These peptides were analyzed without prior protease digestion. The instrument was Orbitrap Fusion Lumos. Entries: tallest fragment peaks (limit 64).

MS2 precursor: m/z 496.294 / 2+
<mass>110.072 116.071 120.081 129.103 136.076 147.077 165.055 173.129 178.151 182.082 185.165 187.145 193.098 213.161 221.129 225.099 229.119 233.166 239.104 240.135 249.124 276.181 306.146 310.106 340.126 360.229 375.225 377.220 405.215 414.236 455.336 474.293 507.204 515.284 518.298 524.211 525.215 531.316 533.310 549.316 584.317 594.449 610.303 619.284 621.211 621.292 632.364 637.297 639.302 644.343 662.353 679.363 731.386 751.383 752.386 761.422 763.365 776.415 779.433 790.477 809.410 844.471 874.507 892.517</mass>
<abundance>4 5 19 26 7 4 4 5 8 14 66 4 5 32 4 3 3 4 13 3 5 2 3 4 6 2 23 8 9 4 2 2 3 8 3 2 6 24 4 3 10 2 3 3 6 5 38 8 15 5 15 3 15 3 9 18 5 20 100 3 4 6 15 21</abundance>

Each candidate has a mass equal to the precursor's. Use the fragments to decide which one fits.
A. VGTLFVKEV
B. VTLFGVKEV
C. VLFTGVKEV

Option C, VLFTGVKEV. Matched b and y fragment ions: 5 for A, 6 for B and 10 for C.

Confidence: 0.99
Ion assignments: y3 375.225, y4 474.293, y5 531.316, y6 632.364, y7 779.433, y8 892.517, b2 213.161, b3 360.229, b5 518.298, b8 874.507, y2-H2O 229.119, y7-H2O 761.422, a2 185.165, FT-CO internal 221.129, FT internal 249.124, FTG internal 306.146, FTGV internal 405.215, GVKE internal 414.236, imm. F 120.081